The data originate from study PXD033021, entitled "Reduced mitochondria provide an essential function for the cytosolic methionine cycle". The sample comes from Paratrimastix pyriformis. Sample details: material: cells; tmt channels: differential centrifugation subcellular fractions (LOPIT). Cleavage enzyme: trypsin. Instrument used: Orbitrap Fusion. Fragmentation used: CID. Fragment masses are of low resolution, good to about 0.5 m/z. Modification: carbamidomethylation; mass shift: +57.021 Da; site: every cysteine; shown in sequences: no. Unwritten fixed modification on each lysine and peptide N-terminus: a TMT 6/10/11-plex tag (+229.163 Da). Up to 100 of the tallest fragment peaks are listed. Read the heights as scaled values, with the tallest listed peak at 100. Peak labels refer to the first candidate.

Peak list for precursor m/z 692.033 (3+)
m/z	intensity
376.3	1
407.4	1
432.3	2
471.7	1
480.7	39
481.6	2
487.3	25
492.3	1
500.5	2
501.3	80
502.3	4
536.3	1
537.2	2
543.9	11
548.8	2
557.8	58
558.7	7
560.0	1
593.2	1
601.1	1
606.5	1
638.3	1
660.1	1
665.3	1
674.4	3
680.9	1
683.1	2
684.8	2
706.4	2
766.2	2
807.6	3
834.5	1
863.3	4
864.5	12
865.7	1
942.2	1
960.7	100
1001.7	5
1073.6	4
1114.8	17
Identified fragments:
863.3,y7
960.7,y8
480.7,y8++
1073.6,y9
807.6,b5
864.5,b6
1001.7,b7
501.3,b7++
1114.8,b8
557.8,b8++
865.7,b6 M+1
Possible sequences:
1. TVYLTGHIPPTEEMTR, secure
Mods: only the fixed ones; Formula: C89[13C]4H149N22[15N]O28S; Matched intensity: 79%; Protein: Narbonolide/10-deoxymethynolide synthase PikA1 (PAPYR_8948, A0ABQ8U9J5); Taxon: Paratrimastix pyriformis; Neutral mass: 2073.077 Da; Residues the ladder does not order: T1-T5, P10-R16